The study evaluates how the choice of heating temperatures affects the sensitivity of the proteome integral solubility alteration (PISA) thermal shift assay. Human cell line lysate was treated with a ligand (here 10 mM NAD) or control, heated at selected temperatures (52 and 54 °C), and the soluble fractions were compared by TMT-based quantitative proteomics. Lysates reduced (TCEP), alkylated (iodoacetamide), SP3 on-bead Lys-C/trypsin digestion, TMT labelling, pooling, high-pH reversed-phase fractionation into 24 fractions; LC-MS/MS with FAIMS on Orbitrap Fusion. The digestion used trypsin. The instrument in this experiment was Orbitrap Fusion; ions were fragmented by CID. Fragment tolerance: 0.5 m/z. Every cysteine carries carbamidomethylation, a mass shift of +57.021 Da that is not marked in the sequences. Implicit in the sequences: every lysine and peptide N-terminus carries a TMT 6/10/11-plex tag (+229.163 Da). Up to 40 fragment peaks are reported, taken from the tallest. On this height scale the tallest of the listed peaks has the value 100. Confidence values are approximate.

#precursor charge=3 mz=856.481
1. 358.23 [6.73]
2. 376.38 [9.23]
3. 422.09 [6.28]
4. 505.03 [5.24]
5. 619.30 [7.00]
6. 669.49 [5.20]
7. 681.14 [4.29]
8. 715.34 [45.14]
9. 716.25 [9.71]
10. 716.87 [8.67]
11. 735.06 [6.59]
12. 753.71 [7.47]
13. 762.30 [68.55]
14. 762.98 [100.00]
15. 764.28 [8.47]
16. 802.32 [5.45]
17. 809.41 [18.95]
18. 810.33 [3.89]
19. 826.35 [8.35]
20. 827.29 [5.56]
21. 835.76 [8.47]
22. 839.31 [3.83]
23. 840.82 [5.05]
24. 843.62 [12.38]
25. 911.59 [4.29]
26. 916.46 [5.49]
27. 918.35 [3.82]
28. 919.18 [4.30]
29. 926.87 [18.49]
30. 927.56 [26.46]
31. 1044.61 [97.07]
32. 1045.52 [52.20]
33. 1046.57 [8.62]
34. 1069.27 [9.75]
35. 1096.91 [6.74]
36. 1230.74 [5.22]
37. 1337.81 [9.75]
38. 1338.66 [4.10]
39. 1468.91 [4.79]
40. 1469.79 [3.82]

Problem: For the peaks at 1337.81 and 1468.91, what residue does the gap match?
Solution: The spacing of 131.10 matches methionine (M), whose residue mass is 131.04.

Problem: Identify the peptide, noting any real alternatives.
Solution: LFEPSLQPPVMQQQPLEK
Reliability: 0.99
Alternatives: none close

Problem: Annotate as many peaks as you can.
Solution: b7 (1044.61) | y11²⁺ (762.30) | b7 iso1 (1045.52) | y4 (715.34) | y14²⁺ or b14²⁺ (926.87) | y5 (843.62) | b10 (1337.81) | y4 iso1 (716.25) | y1 (376.38) | y12²⁺ (826.35) | b3 (619.30) | b17²⁺ (1096.91) | b11²⁺ (735.06) | b6 (916.46) | y8 (1230.74) | b10²⁺ (669.49) | b11 (1468.91) | b10 iso1 (1338.66) | b11 iso1 (1469.79)

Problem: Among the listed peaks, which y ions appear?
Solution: y1, y4, y5, y8, y11 and y12.